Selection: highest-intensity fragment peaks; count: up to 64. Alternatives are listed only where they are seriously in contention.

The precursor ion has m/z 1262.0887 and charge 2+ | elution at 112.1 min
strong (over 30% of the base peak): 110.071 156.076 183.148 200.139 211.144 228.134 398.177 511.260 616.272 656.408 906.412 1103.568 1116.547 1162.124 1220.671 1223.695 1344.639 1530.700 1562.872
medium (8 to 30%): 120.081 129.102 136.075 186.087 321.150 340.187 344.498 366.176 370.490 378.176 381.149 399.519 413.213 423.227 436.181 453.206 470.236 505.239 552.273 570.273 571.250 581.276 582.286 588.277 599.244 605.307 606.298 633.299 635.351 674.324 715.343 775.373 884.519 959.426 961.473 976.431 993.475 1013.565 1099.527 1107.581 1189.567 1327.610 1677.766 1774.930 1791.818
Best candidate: NLGQGYVNFGEPMPLMTYLNQH
Probability: 99%
Chemical formula: C113H167N29O33S2
Precursor error: -3.7 ppm
Share of listed intensity explained: 57%
Backbone bonds with an ion: 15 of 21
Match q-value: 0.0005
Protein: Glycerol-3-phosphate acyltransferase (plsB, P58130)
Protein positions: 461-482
Observed mass: 2522.163 Da
What each peak is: Imm-H (110.071) | Imm-F (120.081) | Imm-Y (136.075) | y1 (156.076) | internal PL-28 (183.148) | internal GQ (186.087) | a2 (200.139) | internal PL (211.144) | b2 (228.134) | y3-17 (381.149) | y3 (398.177) | b4 (413.213) | b5-17 (453.206) | b5 (470.236) | y4 (511.260) | internal PMPLM (570.273) | internal PLMTY (606.298) | b6-17 (616.272) | b6 (633.299) | y5 (674.324) | b7-17 (715.343) | y6 (775.373) | y7 (906.412) | b9 (993.475) | y9-17 (1099.527) | y9 (1116.547) | y11-17 (1327.610) | y11 (1344.639) | y13 (1530.700) | y14 (1677.766) | y15 (1791.818)

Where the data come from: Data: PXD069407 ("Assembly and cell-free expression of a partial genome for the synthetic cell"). A multicistronic plasmid carrying several genes relevant to a synthetic cell, forming a partial minimal genome, was expressed in the recombinant PURE cell-free system. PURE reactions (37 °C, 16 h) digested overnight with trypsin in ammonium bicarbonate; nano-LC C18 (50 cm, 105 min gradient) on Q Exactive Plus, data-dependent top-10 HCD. Sample details: material: cell-free expression reaction (PURE system); time: 16 h at 37 °C; extract: tryptic digest. The enzyme used for digestion was trypsin.